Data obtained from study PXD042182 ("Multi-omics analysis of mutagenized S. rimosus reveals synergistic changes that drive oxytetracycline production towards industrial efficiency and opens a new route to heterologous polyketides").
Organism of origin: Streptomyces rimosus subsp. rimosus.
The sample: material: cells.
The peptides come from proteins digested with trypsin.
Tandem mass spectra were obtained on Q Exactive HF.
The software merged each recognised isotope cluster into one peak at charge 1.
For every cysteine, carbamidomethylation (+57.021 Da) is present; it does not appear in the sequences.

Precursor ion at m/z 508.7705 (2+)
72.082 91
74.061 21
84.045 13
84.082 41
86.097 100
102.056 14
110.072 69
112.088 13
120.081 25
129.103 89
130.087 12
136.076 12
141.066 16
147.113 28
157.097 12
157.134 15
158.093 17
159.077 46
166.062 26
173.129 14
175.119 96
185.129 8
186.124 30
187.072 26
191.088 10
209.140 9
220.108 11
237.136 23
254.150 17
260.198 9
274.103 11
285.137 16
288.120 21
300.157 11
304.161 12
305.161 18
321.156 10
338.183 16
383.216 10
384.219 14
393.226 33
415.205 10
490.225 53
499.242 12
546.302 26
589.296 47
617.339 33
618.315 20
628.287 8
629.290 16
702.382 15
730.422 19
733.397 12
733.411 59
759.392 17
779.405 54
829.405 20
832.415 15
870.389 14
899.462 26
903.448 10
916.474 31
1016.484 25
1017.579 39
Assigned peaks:
y1 +R: 175.119
y2 +E: 304.161
y4 +GE: 490.225
y5 +V: 589.296
y6 +L: 702.382
y7 +G: 759.392
b2 +VG: 157.097
y1-NH3: 158.093
y9-H2O: 899.462
a2: 129.103
imm V: 72.082
imm T: 74.061
imm E-H2O: 84.045
imm L/I: 86.097
imm E: 102.056
imm R-NH3: 112.088
Rank 1: VGTGLVGEER (0.99)
Theoretical neutral mass: 1015.5298 Da | Precursor mass error: -3.3 ppm | Explained intensity: 38% | Bonds covered: 7 of 9